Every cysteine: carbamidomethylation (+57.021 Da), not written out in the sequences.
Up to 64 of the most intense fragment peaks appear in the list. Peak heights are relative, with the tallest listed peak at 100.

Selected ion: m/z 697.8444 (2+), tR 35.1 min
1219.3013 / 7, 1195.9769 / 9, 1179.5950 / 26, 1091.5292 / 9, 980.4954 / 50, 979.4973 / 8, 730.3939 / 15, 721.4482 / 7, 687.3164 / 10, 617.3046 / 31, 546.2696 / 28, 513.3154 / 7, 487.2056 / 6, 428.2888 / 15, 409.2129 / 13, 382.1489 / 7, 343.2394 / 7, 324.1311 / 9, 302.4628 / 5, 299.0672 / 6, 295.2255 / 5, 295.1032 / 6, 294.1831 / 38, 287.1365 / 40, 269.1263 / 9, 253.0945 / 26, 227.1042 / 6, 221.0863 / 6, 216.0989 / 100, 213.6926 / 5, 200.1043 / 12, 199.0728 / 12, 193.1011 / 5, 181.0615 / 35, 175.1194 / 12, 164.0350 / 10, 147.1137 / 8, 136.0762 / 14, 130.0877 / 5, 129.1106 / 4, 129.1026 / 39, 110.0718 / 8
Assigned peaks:
| m/z | ion |
|---|---|
| 147.1137 | y1 +K |
| 294.1831 | y2 +F |
| 409.2129 | y3 +N(deam) |
| 546.2696 | y4 +H |
| 617.3046 | y5 +A |
| 730.3939 | y6 +I |
| 980.4954 | y8 +SY |
| 1179.5950 | y10 +AQ |
| 216.0989 | b2 +SQ |
| 287.1365 | b3 +A |
| 129.1026 | y1-H2O |
| 130.0877 | y1-NH3 |
| 1091.5292 | y9-NH3 |
| 199.0728 | b2-NH3 |
| 269.1263 | b3-H2O |
| 200.1043 | internal QA |
| 253.0945 | internal HN(deam) |
| 324.1311 | internal AHN(deam) |
| 110.0718 | imm(H) |
| 136.0762 | imm(Y) |
Peptide: SQAQSYIAHN(deam)FK
Confidence: confident, 99%
Elemental formula: C62H91N17O20
Explained intensity: 72%
Bonds covered: 9 of 11
From protein: Kelch repeat and BTB domain-containing protein 7 (KBTBD7, Q8WVZ9)
Taxon: Homo sapiens

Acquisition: organism=Homo sapiens. Cleaved with trypsin. The experiment used HCD for fragmentation.